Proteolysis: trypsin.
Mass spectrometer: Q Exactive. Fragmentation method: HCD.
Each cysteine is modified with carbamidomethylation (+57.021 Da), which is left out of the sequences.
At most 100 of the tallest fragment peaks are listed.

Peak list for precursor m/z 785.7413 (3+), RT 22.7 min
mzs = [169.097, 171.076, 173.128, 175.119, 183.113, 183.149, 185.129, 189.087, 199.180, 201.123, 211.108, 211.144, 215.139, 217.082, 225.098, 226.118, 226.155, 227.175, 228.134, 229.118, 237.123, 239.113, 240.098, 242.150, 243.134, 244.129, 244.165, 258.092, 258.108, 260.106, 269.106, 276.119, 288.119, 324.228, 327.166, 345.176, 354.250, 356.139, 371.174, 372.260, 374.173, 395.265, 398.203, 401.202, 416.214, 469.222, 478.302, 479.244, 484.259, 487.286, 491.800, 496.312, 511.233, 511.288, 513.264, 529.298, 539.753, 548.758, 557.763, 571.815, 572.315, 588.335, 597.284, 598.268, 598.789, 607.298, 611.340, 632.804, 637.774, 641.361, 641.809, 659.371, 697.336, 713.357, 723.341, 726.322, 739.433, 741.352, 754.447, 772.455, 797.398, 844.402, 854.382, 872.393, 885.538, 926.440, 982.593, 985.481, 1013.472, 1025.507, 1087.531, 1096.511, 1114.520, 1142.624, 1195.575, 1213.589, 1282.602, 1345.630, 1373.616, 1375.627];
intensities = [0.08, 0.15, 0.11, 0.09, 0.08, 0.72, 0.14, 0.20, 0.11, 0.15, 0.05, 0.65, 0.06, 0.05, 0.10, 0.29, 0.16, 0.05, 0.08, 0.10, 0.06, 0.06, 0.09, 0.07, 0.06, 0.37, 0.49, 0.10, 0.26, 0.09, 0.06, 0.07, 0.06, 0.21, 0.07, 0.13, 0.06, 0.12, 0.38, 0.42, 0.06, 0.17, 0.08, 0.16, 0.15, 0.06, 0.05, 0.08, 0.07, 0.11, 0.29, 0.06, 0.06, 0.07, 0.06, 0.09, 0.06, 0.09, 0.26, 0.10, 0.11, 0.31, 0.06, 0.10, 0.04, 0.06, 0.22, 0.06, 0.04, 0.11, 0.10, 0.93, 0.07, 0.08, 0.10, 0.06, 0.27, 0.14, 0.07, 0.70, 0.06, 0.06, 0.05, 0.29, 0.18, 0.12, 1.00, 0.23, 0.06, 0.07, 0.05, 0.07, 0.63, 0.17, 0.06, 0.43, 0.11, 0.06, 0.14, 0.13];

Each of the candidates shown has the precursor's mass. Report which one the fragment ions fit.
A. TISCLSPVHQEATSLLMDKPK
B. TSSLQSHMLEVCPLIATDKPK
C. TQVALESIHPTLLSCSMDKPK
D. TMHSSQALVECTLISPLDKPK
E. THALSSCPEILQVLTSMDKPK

B
Matched b and y ions by option: 4 for A, 21 for B, 3 for C, 3 for D and 7 for E.

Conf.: 99%
Interpreted peaks: 244.17 (y2 +PK), 372.26 (y3 +K), 487.29 (y4 +D), 588.34 (y5 +T), 659.37 (y6 +A), 772.46 (y7 +I), 885.54 (y8 +L), 982.59 (y9 +P), 491.80 (y9++), 1142.62 (y10 +C), 571.82 (y10++), 189.09 (b2 +TS), 276.12 (b3 +S), 741.35 (b7), 872.39 (b8 +M), 985.48 (b9 +L), 1114.52 (b10 +E), 557.76 (b10++), 1213.59 (b11 +V), 607.30 (b11++), 1373.62 (b12 +C), 226.16 (y2-H2O), 354.25 (y3-H2O), 641.36 (y6-H2O), 754.45 (y7-H2O), 171.08 (b2-H2O), 258.11 (b3-H2O), 723.34 (b7-H2O), 854.38 (b8-H2O), 1096.51 (b10-H2O), 548.76 (b10-H2O++), 1195.58 (b11-H2O), 598.79 (b11-NH3++), 713.36 (a7), 844.40 (a8), 1345.63 (a12), 173.13 (int SL-CO), 183.11 (int SL-H2O), 183.15 (int PL-CO), 185.13 (int IA), 199.18 (int LI-CO), 201.12 (int SL), 211.11 (int EV-H2O), 211.14 (int PL), 215.14 (int LE-CO), 217.08 (int TD), 225.10 (int SH), 227.18 (int LI), 229.12 (int EV), 242.15 (int LQ), 243.13 (int LE), 244.13 (int DK), 258.09 (int CP), 260.11 (int VC), 269.11 (int HM), 288.12 (int ATD), 324.23 (int PLI), 327.17 (int TDK-H2O), 345.18 (int TDK), 356.14 (int SHM), 371.17 (int CPL), 374.17 (int MLE), 395.27 (int PLIA), 401.20 (int IATD), 416.21 (int SSLQ), 469.22 (int SHML), 484.26 (int CPLI), 496.31 (int PLIAT), 511.23 (int HMLE), 611.34 (int PLIATD), 572.32 (y10++ 13C)